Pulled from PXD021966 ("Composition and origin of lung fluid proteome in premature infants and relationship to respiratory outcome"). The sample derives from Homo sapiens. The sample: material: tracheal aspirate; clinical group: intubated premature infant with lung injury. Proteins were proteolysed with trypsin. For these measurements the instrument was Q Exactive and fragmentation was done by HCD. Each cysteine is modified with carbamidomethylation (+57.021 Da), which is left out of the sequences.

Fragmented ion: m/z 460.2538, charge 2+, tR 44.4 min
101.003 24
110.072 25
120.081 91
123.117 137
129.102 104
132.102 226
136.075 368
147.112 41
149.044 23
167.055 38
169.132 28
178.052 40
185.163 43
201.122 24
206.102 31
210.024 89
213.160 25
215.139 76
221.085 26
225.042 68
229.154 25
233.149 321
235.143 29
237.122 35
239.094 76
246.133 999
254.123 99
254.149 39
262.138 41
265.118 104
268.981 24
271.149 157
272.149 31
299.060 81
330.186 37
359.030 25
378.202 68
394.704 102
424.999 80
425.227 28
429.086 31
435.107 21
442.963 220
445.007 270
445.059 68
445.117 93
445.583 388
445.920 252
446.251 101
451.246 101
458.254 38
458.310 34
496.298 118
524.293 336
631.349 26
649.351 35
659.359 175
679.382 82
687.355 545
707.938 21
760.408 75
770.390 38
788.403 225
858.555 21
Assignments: 132.102 -> y1 +L | 233.149 -> y2 +T | 649.351 -> y6 | 271.149 -> b2 +NR | 425.227 -> b4 +PG | 524.293 -> b5 +V | 687.355 -> b6 +Y | 788.403 -> b7 +T | 394.704 -> b7^2 | 215.139 -> y2-H2O | 378.202 -> y3-H2O | 631.349 -> y6-H2O | 254.123 -> b2-NH3 | 770.390 -> b7-H2O | 496.298 -> a5 | 659.359 -> a6 | 760.408 -> a7 | 451.246 -> precursor-H2O^2 | 254.149 -> internal PGV | 136.075 -> immonium Y
Proposed sequence: NRPGVYTL
Chance of being right: 98%
Next best: none
Modified residues: none
Calculated monoisotopic mass: 918.4923 Da
Error: +0.8 ppm
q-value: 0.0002
From protein: Prostasin (PRSS8, Q16651)
Precursor neutral mass: 918.493 Da